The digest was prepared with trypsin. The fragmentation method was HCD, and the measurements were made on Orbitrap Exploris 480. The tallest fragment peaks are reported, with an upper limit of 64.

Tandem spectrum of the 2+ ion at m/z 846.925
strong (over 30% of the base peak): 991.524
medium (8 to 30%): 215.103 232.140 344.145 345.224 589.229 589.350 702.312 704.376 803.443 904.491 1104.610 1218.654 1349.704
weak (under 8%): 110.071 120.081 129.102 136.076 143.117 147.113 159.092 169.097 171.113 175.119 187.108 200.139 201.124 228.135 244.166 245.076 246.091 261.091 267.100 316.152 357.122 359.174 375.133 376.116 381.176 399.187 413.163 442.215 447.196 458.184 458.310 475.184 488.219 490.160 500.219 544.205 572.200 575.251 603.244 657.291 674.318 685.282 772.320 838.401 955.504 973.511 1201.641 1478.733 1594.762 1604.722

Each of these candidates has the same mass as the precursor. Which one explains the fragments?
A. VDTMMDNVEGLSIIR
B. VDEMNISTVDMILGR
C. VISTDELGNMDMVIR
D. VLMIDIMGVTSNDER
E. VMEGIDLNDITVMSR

Option: B; peptide: VDEMNISTVDMILGR. Totals of matched b and y ions: 5 for A, 17 for B, 1 for C, 1 for D and 1 for E.

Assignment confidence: firm, 99%
Peak annotations: int. LG-CO (143.117), int. LG (171.113), y_1 (175.119), a_2 (187.108), int. NI-CO (200.139), int. IS (201.124), b_2 (215.103), int. NI (228.135), y_2 (232.140), int. DE (245.076), int. MN (246.091), int. EM (261.091), a_3 (316.152), b_3 (344.145), y_3 (345.224), int. EMN-H2O (357.122), int. MNI (359.174), int. EMN (375.133), int. DEM (376.116), y_4 (458.310), b_4 (475.184), int. EMNI (488.219), int. DEMN (490.160), b_5-NH3 (572.200), b_5 (589.229), y_5 (589.350), a_6 (674.318), b_6-NH3 (685.282), b_6 (702.312), y_6 (704.376), b_7-NH3 (772.320), y_7 (803.443), parent-NH3 2+ (838.401), y_8 (904.491), y_9-H2O (973.511), y_9 (991.524), y_10 (1104.610), y_11 (1218.654), y_13 (1478.733)